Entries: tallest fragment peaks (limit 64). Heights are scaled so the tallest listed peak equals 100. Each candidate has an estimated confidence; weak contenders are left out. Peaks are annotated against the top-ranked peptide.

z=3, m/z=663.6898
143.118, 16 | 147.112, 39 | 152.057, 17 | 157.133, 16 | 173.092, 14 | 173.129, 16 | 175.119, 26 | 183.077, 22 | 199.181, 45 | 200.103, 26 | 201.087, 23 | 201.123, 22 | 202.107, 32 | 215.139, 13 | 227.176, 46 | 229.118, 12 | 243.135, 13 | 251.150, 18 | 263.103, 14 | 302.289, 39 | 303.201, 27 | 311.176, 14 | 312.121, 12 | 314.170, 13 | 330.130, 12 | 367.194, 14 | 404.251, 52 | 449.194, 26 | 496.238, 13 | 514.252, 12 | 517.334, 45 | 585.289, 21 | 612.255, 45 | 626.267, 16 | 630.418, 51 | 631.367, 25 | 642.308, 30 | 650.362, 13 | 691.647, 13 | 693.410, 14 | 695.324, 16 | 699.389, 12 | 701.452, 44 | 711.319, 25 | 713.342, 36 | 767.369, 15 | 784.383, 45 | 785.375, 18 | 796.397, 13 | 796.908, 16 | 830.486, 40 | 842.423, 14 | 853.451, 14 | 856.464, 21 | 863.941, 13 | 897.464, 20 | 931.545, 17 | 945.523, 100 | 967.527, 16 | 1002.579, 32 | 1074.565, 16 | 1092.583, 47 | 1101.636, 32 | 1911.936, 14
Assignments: 147.11: y(1) | 303.20: y(3) | 404.25: y(4) | 517.33: y(5) | 630.42: y(6) | 701.45: y(7) | 830.49: y(8) | 945.52: y(9) | 1092.58: y(10) | 200.10: b(2) | 642.31: b(6) | 713.34: b(7) | 784.38: b(8) | 897.46: b(9) | 1074.57: y(10)-H2O | 183.08: b(2)-NH3 | 312.12: b(3)-NH3 | 695.32: b(7)-H2O | 173.09: int(EA-CO) | 199.18: int(LL-CO) | 201.09: int(EA) | 215.14: int(LT) | 227.18: int(LL) | 243.14: int(EL) | 263.10: int(FD) | 314.17: int(AEL) | 330.13: int(EAE)
Possible identities:
#1 AQEAELAALFDEALLTGVK: 99%
Chemical formula: C89H145N21O30; Monoisotopic mass: 1988.0466 Da; Explained intensity: 55%; From protein: ZC3H15/TMA46 family C-terminal domain-containing protein (Esi_0082_0053, D8LTJ1); Location: 72-90

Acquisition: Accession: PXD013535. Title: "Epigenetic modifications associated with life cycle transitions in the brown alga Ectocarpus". Sampled organism(s): Ectocarpus siliculosus. Conditions of this sample: strain: Ec32; material: histones from isolated nuclei; extract: acid-extracted histones, SDS-PAGE gel band, protease digest. Digestion was done with trypsin. The instrument was Q Exactive HF-X, and the fragmentation method was HCD.